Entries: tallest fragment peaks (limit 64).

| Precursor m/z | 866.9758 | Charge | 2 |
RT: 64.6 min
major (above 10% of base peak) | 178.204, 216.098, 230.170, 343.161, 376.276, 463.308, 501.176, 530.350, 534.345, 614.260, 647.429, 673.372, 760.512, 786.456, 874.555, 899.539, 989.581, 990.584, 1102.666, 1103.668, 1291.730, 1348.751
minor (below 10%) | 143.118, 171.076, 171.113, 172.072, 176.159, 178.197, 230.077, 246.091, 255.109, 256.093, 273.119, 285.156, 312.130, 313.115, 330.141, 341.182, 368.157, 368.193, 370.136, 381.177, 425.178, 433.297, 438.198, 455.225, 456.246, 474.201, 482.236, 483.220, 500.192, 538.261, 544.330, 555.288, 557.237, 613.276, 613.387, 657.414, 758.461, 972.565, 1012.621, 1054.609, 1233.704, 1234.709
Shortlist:
1. IGNTGGMLDNILASK(tmt) | near certain, 99%
Modifications: a TMT 6/10/11-plex tag on K15
Molecular formula: C71[13C]4H130N19[15N]O24S
Matched intensity: 64%
Bond coverage: 11 of 14
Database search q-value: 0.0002
Taxon: Mus musculus
Neutral mass: 1731.937 Da
Matched peaks:
143.12 a2+
171.11 b2+
172.07 internal-GN
216.10 internal-NT
230.08 internal-DN
230.17 tag ion
246.09 internal-GGM
255.11 internal-GNT-H2O
273.12 internal-GNT
285.16 b3+
330.14 internal-GNTG
343.16 internal-LDN
368.19 b4-H2O+
376.28 y1+
456.25 internal-LDNI
463.31 y2+
474.20 internal-MLDN
482.24 b6-H2O+
483.22 b6-NH3+
534.35 y3+
613.28 b7-H2O+
614.26 b7-NH3+
647.43 y4+
760.51 y5+
874.56 y6+
989.58 y7+
1102.67 y8+
1233.70 y9+

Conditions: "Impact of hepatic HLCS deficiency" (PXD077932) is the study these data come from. The sample analysed here came from Mus musculus. Recorded for this sample: run type: fraction series; material: liver; genotype: Hlcs floxed; time: 24 h fasted; tmt mix: eGFP-injected control and iCre-injected Hlcs liver knockout; fraction: 6. Protease used: trypsin. Instrument and fragmentation method: Orbitrap Fusion Lumos, HCD.